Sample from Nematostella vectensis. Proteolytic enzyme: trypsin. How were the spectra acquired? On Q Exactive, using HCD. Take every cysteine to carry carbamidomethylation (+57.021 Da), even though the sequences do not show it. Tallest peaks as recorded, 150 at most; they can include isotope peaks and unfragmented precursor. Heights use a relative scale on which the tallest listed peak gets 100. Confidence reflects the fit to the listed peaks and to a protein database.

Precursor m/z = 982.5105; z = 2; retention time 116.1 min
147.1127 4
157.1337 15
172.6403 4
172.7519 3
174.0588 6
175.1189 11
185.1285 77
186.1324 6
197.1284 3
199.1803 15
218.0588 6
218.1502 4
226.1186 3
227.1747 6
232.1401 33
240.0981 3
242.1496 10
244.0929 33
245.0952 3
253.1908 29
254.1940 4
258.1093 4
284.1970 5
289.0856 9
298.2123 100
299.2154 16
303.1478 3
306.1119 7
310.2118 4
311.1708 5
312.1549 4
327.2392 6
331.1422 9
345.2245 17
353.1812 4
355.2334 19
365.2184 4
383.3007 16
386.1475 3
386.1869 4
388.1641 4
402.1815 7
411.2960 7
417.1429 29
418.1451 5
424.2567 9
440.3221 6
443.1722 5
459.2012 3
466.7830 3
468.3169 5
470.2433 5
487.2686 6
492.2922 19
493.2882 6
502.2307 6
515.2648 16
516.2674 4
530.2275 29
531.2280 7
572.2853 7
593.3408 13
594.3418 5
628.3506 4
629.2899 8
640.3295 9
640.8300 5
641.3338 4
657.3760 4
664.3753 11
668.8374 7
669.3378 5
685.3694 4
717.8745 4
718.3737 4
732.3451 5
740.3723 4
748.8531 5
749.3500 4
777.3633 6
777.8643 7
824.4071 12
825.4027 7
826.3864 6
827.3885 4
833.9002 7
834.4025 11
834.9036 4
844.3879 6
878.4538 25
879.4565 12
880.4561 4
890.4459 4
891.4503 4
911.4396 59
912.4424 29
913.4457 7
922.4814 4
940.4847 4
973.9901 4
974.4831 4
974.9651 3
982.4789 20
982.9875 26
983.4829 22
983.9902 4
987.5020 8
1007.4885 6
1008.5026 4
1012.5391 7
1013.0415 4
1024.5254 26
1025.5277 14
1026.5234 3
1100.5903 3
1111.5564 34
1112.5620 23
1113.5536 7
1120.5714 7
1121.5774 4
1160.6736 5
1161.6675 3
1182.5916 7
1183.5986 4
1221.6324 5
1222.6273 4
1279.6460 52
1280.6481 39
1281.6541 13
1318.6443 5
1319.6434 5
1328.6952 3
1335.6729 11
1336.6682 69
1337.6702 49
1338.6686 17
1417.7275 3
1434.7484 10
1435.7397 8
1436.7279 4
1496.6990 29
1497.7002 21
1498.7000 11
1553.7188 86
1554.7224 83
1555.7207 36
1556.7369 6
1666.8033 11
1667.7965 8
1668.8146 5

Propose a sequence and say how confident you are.
IALIGCGPASISCATFLGR
Estimated confidence: 0.99

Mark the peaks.
ion	m/z
a(2)	157.1337
y(1)	175.1189
b(2)	185.1285
b(2) iso1	186.1324
int LI-28	199.1803
int GC	218.0588
int GPA	226.1186
int LI	227.1747
y(2)	232.1401
int LIG	284.1970
b(3)	298.2123
b(3) iso1	299.2154
int IGC	331.1422
y(3)	345.2245
int ALIG	355.2334
a(4)	383.3007
int CGPA	386.1475
int IGCG	388.1641
b(4)	411.2960
a(5)	440.3221
b(5)	468.3169
y(4)	492.2922
y(5)	593.3408
y(5) iso1	594.3418
b(6)	628.3506
y(12)(2+)	640.3295
y(12)(2+) iso1	640.8300
y(12)(2+) iso2	641.3338
a(7)	657.3760
y(6)	664.3753
y(13)(2+)	668.8374
y(13)(2+) iso1	669.3378
b(7)	685.3694
y(14)(2+)	748.8531
y(14)(2+) iso1	749.3500
y(15)(2+)	777.3633
y(15)(2+) iso1	777.8643
y(7)	824.4071
y(16)(2+)	833.9002
y(16)(2+) iso1	834.4025
y(16)(2+) iso2	834.9036
y(17)(2+)	890.4459
y(8)	911.4396
y(8) iso1	912.4424
y(8) iso2	913.4457
b(10)-18	922.4814
b(10)	940.4847
prec-17(2+)	973.9901
prec-17(2+) iso1	974.4831
y(9)-17	1007.4885
y(9)	1024.5254
y(9) iso1	1025.5277
y(9) iso2	1026.5234
y(10)	1111.5564
y(10) iso1	1112.5620
y(11)	1182.5916
y(11) iso1	1183.5986
y(12)	1279.6460
y(12) iso1	1280.6481
y(12) iso2	1281.6541
y(13)-17	1319.6434
y(13)	1336.6682
y(13) iso1	1337.6702
y(13) iso2	1338.6686
y(14)	1496.6990
y(14) iso1	1497.7002
y(14) iso2	1498.7000
y(15)	1553.7188
y(15) iso1	1554.7224
y(15) iso2	1555.7207
y(15) iso3	1556.7369
y(16)	1666.8033
y(16) iso1	1667.7965

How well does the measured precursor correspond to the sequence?
The m/z should be 982.5082 in theory, so the error is +2.3 ppm.

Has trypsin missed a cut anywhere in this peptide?
Zero.

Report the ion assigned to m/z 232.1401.
The ion at m/z 232.1401 is y(2), corresponding to the last 2 residues (GR), charge 1+.